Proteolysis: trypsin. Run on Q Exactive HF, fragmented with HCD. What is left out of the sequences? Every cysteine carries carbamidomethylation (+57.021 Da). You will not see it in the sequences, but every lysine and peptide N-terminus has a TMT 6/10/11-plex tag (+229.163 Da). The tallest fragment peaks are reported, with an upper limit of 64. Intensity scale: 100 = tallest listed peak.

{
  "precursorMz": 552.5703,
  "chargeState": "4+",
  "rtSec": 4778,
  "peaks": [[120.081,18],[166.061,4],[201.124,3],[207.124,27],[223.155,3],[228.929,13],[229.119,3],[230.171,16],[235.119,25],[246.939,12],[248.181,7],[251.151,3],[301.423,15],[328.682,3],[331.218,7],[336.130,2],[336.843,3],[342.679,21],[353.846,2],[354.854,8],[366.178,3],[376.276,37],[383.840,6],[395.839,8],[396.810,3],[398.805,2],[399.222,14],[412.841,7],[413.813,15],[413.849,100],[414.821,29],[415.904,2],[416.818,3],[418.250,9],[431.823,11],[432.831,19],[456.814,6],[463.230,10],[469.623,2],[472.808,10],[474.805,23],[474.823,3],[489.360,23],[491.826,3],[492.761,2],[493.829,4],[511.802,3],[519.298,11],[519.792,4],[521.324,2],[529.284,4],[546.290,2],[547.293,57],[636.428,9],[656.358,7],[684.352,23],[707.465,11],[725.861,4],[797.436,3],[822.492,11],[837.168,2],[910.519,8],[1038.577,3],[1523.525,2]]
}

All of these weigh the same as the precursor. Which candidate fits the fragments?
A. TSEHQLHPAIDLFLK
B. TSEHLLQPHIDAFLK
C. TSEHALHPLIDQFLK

B = TSEHLLQPHIDAFLK. Count the b and y ions that match: 9 for A, 15 for B and 8 for C.

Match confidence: 0.99
Fragment ions:
ion	m/z
b3	547.293
y1	376.276
b4	684.352
y2	489.360
b4^2	342.679
immonium F	120.081
intact tag	230.171
b5^2	399.222
y5	822.492
a3	519.298
y4	707.465
internal PHID	463.230
y3	636.428
b2	418.250
b6	910.519
b1	331.218
a4	656.358
b7^2	519.792
b3-H2O	529.284
b7	1038.577
internal HID	366.178
b5	797.436